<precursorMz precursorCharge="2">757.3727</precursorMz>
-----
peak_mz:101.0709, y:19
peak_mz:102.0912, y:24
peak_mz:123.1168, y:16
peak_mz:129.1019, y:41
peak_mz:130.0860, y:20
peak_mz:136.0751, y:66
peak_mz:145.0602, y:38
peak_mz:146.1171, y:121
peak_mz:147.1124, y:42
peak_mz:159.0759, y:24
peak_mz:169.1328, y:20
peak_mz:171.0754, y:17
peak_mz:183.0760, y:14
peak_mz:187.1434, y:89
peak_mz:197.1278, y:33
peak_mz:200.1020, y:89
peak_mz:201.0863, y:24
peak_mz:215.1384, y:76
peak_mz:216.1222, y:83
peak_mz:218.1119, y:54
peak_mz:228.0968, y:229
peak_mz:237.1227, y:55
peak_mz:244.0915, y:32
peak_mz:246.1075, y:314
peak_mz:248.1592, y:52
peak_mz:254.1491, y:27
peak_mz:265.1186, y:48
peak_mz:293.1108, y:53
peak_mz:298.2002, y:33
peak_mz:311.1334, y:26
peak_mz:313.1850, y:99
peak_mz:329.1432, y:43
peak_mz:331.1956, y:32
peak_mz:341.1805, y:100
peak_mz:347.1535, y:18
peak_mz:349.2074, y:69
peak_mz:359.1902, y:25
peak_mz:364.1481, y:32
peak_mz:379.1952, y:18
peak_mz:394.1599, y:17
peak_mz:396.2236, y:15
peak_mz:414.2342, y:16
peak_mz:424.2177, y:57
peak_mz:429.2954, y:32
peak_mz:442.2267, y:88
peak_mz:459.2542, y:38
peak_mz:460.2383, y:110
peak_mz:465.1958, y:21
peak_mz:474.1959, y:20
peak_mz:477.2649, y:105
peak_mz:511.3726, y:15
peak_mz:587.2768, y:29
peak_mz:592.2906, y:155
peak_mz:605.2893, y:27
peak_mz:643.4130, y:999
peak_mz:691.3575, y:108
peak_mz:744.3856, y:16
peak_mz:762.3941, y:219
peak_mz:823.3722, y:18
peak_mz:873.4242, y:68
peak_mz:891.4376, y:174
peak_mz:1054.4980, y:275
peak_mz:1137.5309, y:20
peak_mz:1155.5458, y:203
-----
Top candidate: SGTLTYEAVDQTTK
Estimated confidence: 99%
Theoretical neutral mass: 1512.7308 Da; Bond coverage: 12 of 13; Protein: Succinate--CoA ligase [ADP-forming] subunit alpha, mitochondrial (DASC09_052170, A0AAV5QTI8); Neutral mass: 1512.731 Da; Order not fixed by the main ion series: S1-G2
Peak labels: 101.07 = immonium Q, 129.10 = y1-H2O, 130.09 = y1-NH3, 136.08 = immonium Y, 145.06 = b2, 147.11 = y1, 159.08 = internal GT, 183.08 = internal EA-H2O, 187.14 = internal TL-CO, 197.13 = internal TL-H2O, 201.09 = internal EA, 215.14 = internal TL, 218.11 = a3, 228.10 = b3-H2O, 237.12 = internal TY-CO, 244.09 = internal DQ, 246.11 = b3, 248.16 = y2, 265.12 = internal TY, 293.11 = internal YE, 331.20 = y3-H2O, 341.18 = b4-H2O, 349.21 = y3, 359.19 = b4, 364.15 = internal YEA, 394.16 = internal TYE, 442.23 = b5-H2O, 459.25 = y4-H2O, 460.24 = b5, 465.20 = internal TYEA, 477.26 = y4, 592.29 = y5, 605.29 = b6-H2O, 691.36 = y6, 744.39 = y7-H2O, 762.39 = y7, 823.37 = b8, 873.42 = y8-H2O, 891.44 = y8, 1054.50 = y9, 1137.53 = y10-H2O, 1155.55 = y10

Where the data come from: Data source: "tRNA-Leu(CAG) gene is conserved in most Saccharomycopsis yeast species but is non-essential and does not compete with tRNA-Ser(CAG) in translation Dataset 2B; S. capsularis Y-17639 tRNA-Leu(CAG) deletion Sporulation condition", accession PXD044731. Source species: Saccharomycopsis capsularis. Cells scraped from YM agar after 24 days; Preomics iST lysis, LysC/trypsin digestion, optional iST fractionation; C18 nanoLC (60 or 180 min gradient) on Q Exactive, data-dependent top-12 HCD. Sample conditions: strain: NRRL Y-17639; genotype: tRNA-Leu(CAG) deletion; material: cells; treatment: sporulation condition; medium: YM agar; time: 24 days at 25 °C. Digestion was done with trypsin. The instrument used was Q Exactive. Charge deconvolution was applied to those fragments whose charge was readable.